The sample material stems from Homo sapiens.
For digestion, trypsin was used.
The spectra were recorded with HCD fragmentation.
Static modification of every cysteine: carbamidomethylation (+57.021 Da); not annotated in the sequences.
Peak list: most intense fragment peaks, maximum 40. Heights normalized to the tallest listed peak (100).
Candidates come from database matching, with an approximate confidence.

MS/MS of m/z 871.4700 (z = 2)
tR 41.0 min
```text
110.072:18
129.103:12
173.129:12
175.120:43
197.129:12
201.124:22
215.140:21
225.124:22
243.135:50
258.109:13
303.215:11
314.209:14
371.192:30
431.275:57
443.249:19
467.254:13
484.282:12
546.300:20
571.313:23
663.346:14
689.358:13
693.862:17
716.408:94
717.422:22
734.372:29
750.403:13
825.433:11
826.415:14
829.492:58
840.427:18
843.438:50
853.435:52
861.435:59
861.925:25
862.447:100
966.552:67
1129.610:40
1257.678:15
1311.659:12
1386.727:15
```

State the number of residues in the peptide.
14 residues long.

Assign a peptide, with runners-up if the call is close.
1. (ac)-SLLEQYHLGLDQKR: 99%

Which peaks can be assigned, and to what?
110.072 -> imm. H, 175.120 -> y1, 215.140 -> a2, 225.124 -> b2-H2O, 243.135 -> b2, 258.109 -> EQ internal, 303.215 -> y2, 371.192 -> LEQ internal, 431.275 -> y3, 467.254 -> b4-H2O, 484.282 -> LLEQ internal, 546.300 -> y4, 693.862 -> y11++, 716.408 -> y6, 750.403 -> y12++, 829.492 -> y7, 966.552 -> y8, 1129.610 -> y9, 1257.678 -> y10, 1311.659 -> b11, 1386.727 -> y11

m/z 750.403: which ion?
The annotation at m/z 750.403 is y12++, which stands for the last 12 residues (LEQYHLGLDQKR), charge 2+.

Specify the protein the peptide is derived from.
Beta-glucuronidase (GUSB, P08236), residues 564 to 577.

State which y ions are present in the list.
y1, y2, y3, y4, y6, y7, y8, y9, y10, y11 and y12.

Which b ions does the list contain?
b2 and b11.